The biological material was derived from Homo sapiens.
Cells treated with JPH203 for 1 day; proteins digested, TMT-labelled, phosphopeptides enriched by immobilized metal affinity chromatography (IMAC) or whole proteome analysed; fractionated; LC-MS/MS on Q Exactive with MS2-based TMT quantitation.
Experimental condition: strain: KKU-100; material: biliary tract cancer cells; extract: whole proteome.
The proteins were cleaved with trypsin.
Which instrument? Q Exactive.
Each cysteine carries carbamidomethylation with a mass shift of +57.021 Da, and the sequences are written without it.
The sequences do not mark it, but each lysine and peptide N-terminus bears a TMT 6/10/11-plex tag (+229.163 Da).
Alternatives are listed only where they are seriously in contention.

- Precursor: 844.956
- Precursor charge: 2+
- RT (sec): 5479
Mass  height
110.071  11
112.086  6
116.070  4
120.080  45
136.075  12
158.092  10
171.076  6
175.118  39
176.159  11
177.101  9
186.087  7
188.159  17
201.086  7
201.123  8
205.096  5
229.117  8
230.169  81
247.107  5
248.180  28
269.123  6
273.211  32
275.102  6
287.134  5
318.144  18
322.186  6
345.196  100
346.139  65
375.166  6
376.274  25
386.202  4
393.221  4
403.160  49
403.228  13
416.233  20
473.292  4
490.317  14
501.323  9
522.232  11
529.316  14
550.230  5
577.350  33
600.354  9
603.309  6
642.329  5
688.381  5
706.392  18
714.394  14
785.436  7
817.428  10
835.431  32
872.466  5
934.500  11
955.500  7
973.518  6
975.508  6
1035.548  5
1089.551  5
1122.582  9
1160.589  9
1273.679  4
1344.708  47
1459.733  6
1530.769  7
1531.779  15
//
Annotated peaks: 175.118 y1 +R; 403.228 y3 +VE; 603.309 y5 +AE; 975.508 y9; 1089.551 y10 +N; 1160.589 y11 +A; 1273.679 y12 +I; 1344.708 y13 +A; 345.196 b1 +N[Deamidated]; 416.233 b2 +A; 529.316 b3 +I; 600.354 b4 +A; 714.394 b5 +N; 785.436 b6 +A; 872.466 b7 +S; 973.518 b8 +T; 158.092 y1-NH3; 287.134 y2-NH3; 386.202 y3-NH3; 955.500 b8-H2O; 501.323 a3; 112.086 Imm-R-NH3; 230.169 intact tag
Possible identities:
- N[Deamidated]AIANASTLAEVER, 99%
Monoisotopic mass: 1687.8944 Da
Matched intensity: 42%
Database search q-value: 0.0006
Protein match: U2 small nuclear ribonucleoprotein A' (SNRPA1, P09661)
Species: Homo sapiens
Neutral mass: 1687.897 Da